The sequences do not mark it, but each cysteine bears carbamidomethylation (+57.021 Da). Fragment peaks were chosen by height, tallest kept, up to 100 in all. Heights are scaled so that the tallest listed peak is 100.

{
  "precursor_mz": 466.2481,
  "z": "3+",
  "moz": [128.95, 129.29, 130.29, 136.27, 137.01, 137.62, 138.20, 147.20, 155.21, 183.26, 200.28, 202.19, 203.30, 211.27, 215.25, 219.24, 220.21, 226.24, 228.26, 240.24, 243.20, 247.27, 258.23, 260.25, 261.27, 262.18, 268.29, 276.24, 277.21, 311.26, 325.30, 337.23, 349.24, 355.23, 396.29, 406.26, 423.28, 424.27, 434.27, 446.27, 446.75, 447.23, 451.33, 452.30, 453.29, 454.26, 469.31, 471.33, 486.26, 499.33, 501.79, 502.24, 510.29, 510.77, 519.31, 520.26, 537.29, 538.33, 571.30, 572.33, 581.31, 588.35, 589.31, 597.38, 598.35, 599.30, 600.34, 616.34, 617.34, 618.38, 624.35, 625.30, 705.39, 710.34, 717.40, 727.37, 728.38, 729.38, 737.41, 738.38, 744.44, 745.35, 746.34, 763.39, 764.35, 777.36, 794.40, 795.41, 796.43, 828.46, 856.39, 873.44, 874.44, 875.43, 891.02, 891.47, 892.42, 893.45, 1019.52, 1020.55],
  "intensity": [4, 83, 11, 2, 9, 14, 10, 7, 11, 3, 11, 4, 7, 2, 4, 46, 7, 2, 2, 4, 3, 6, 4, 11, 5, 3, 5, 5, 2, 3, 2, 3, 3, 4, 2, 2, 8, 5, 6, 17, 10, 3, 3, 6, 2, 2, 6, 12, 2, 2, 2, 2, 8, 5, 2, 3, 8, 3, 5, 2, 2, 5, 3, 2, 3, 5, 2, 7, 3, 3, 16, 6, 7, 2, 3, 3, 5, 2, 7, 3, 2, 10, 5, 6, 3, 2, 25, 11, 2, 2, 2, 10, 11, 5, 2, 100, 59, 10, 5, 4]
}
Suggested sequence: FVMKPGLSNFEK
Estimated confidence: 0.99
Alternative assignments: nothing close
Chemical formula: C65H101N15O17S
Theoretical neutral mass: 1395.7221 Da
Precursor error: +0.3 ppm
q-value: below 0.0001
Residues whose order the peaks leave open: F1-M3
Peaks accounted for: 147.20 = y1 | 219.24 = a2 | 276.24 = y2 | 406.26 = y3-NH3 | 423.28 = y3 | 446.27 = y8²⁺ | 510.29 = y9²⁺ | 520.26 = y4-NH3 | 537.29 = y4 | 538.33 = y4 isotope | 624.35 = y5 | 737.41 = y6 | 738.38 = y6 isotope | 794.40 = y7 | 795.41 = y7 isotope | 873.44 = y8-H2O | 874.44 = y8-NH3 | 875.43 = y8-NH3 isotope | 891.47 = y8 | 892.42 = y8 isotope | 1019.52 = y9 | 1020.55 = y9 isotope

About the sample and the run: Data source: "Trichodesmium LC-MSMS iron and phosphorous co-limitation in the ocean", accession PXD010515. Sampled organism(s): Trichodesmium erythraeum IMS101. Recorded for this sample: strain: IMS101. Digestion was done with trypsin. The peptides were measured on Orbitrap Fusion. Fragment masses are of low resolution, good to about 0.5 m/z.